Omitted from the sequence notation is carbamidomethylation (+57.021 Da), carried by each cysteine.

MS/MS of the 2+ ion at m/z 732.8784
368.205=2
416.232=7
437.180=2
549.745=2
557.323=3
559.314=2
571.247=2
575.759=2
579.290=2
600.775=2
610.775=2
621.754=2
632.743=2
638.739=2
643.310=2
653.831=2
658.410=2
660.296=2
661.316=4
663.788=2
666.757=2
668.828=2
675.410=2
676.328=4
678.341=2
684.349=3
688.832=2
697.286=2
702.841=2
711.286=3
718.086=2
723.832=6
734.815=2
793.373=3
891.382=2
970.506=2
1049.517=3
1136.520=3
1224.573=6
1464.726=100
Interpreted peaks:
557.32	b5
579.29	y5
676.33	y12^2
891.38	y8-NH3
1049.52	b9
1136.52	y10
1464.73	prec
Likeliest peptide: IKSDITNNYPGSR, strong, 90%
Calculated mass: 1463.7369 Da
Matched intensity: 58%
Backbone bonds with an ion: 5 of 12
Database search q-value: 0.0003
From protein: Protein involved in gliding motility SprE (SAMN05444388_101895, A0A1M5HKA0)
Order not fixed by the main ion series: K2-S3, D4-I5, T6-N8, P10-R13

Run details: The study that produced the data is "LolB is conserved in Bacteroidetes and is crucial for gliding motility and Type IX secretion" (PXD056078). Source species: Flavobacterium johnsoniae. Proteins were digested with trypsin. Data acquired on timsTOF Pro.